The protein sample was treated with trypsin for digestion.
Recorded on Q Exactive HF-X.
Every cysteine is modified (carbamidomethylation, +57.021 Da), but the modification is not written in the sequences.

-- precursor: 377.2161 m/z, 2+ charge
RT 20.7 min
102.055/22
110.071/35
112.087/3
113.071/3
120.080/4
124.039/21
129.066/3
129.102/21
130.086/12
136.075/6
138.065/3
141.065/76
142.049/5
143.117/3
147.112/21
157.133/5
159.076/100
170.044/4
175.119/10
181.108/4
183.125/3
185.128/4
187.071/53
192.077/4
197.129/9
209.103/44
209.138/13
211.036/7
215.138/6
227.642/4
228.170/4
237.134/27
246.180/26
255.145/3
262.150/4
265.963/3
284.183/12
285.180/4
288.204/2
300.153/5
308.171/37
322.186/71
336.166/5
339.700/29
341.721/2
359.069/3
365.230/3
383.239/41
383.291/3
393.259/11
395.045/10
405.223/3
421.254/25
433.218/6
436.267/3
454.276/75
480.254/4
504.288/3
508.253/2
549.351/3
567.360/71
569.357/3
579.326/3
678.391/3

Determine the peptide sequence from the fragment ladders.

The precursor ion (m/z 377.2161, charge 2+) has a neutral mass of 752.418 Da.

y series, reading in from the C-terminus, initial value water plus a proton (19.018):
y1 147.112: +128.094 = K
y2 246.180: +99.068 = V
y3 383.239: +137.059 = H
y4 454.276: +71.037 = A
y5 567.360: +113.084 = L/I
From the final y ion to the full peptide (MH+): 186.06 = a gap that could be W, or A + D, or E + G

b series from the N-terminal end, starting value H+ (1.007):
b 187.071: +186.064 = a gap that could be W, or A + D, or E + G
b 300.153: +113.082 = L/I
b 508.253: +208.100 = a gap that could be A + H
Step from the final b ion to the whole peptide (MH+ - H2O): 227.16 = a gap that could be K + V

The steps fix [gap 186.064]LAHVK, where a mass stands for residues that they leave open. Each L may be isoleucine.

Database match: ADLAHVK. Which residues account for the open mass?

186.064: AD, 186.064 by calculation
Total: 752.418 Da calculated, 752.418 Da from the precursor.

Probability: 98%
Assigned peaks: y1 (147.112); y2 (246.180); y3 (383.239); y4 (454.276); y4++ (227.642); y5 (567.360); y5++ (284.183); b2 (187.071); b3 (300.153); b5 (508.253); y1-H2O (129.102); y1-NH3 (130.086); y2-H2O (228.170); y3-H2O (365.230); y4-H2O (436.267); a2 (159.076); a5 (480.254); internal LA-CO (157.133); internal AH-CO (181.108); internal LA (185.128); internal AH (209.103); internal HV-CO (209.138); internal HV (237.134); internal AHV (308.171); internal LAH (322.186); internal LAHV (421.254); immonium H (110.071)